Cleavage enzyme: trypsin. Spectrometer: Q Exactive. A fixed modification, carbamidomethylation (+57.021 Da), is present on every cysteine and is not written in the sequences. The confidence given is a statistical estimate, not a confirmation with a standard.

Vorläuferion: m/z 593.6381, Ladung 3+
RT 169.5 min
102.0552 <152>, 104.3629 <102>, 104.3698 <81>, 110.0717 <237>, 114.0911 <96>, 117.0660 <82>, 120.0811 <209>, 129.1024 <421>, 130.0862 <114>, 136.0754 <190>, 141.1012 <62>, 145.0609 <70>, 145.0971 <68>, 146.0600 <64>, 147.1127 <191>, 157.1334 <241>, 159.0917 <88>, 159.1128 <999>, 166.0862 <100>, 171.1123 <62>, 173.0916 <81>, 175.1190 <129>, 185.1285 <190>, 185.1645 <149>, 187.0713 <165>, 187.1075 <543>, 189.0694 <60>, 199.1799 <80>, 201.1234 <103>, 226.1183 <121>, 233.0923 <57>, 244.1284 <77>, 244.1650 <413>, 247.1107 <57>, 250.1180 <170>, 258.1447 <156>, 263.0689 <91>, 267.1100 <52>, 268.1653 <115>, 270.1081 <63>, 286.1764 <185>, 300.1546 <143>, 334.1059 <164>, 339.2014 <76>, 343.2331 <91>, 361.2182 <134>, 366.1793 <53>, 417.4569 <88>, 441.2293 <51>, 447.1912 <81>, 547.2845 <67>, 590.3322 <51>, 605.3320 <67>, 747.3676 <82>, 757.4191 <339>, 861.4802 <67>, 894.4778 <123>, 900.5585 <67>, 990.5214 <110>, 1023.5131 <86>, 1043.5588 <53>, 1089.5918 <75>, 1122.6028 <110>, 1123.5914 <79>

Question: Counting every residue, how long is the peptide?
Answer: 17 amino acid residues.

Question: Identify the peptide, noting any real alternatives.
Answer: GSVM[Oxidation]DALVEAGKFDVPK
Probability correct: 99%

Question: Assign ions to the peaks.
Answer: 147.1127 -> y1, 244.1650 -> y2, 343.2331 -> y3, 605.3320 -> y5, 861.4802 -> y8, 990.5214 -> y9, 1089.5918 -> y10, 145.0609 -> b2, 244.1284 -> b3, 129.1024 -> y1-H2O, 130.0862 -> y1-NH3, 441.2293 -> y4-NH3, 226.1183 -> b3-H2O, 117.0660 -> a2, 102.0552 -> immonium E, 120.0811 -> immonium F

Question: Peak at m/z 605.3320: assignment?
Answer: The peak at m/z 605.3320 is y5: the last 5 residues (FDVPK), charge 1+.

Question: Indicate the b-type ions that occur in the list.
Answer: b2 and b3.

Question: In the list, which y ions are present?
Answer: y1, y2, y3, y5, y8, y9 and y10.